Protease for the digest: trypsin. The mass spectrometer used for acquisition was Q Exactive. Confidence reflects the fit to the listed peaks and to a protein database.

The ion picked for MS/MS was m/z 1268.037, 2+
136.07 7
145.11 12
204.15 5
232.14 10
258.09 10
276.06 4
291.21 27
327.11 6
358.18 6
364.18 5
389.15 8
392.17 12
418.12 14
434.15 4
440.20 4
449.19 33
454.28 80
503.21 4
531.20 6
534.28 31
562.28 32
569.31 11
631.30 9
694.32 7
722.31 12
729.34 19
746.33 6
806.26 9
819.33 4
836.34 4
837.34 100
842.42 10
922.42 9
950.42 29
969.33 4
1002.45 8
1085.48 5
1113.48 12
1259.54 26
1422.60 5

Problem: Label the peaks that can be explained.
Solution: 291.21 y1 | 454.28 y2 | 569.31 y3 | 729.34 y4 | 842.42 y5 | 1002.45 y6 | 1259.54 y8 | 1422.60 y9 | 232.14 b1 | 392.17 b2 | 449.19 b3 | 562.28 b4 | 722.31 b5 | 837.34 b6 | 950.42 b7 | 1113.48 b8 | 819.33 b6-H2O | 204.15 a1 | 364.18 a2 | 534.28 a4 | 694.32 a5 | 922.42 a7 | 1085.48 a8 | 258.09 internal PC(+57.02) | 276.06 internal C(+57.02)D | 389.15 internal LC(+57.02)D | 418.12 internal PC(+57.02)C(+57.02) | 434.15 internal C(+57.02)C(+57.02)L | 531.20 internal PC(+57.02)C(+57.02)L | 806.26 internal PC(+57.02)C(+57.02)LC(+57.02)D | 136.07 Y immonium | 145.11 whole tag

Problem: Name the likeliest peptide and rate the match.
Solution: (+144.10)-SC(+57.02)GLC(+57.02)DLYYPC(+57.02)C(+57.02)LC(+57.02)DYK(+144.10)
Confidence: high

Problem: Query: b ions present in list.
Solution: b1, b2, b3, b4, b5, b6, b7 and b8.

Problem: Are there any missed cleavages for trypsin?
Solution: Missed sites: 0.